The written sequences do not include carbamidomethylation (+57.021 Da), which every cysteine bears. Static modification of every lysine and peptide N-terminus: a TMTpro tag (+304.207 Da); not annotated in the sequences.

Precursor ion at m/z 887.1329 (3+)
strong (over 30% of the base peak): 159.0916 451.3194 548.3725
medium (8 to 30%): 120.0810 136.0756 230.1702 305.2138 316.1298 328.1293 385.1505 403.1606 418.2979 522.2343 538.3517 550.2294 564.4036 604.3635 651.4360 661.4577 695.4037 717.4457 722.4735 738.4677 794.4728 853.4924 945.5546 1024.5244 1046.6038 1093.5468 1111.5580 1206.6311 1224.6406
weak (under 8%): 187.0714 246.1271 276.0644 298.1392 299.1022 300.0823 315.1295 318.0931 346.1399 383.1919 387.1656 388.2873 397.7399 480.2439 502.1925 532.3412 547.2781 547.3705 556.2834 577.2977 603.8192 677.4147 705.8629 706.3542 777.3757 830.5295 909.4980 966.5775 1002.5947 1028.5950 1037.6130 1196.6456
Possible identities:
1. LNYVDDSIWEADCLIPK [very high, 99%]
PTMs: only the fixed ones
Chemical formula: C108[13C]14H189N23[15N]4O36S
Theoretical neutral mass: 2658.3860 Da
Precursor mass error: -3.4 ppm
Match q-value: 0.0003
Order taken from the database: W9-L14
Ions assigned:
y2: 548.3725
y1: 451.3194
W immonium: 159.0916
b8: 1224.6406
b7: 1111.5580
b7-H2O: 1093.5468
b4: 794.4728
b3: 695.4037
b1: 418.2979
intact tag: 305.2138
int WE: 316.1298
b8-H2O: 1206.6311
Y immonium: 136.0756
b6: 1024.5244
y3: 661.4577
b2: 532.3412
b5: 909.4980
int DDS-H2O: 300.0823
int WEAD: 502.1925
a8: 1196.6456
int AD: 187.0714
int DC: 276.0644
int WEA: 387.1656
int DDS: 318.0931

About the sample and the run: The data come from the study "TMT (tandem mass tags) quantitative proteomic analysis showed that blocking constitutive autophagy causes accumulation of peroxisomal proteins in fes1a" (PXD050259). Sample origin: Arabidopsis thaliana. The digestion used trypsin. The peptide ions were fragmented by HCD; the mass spectrometer was Q Exactive HF.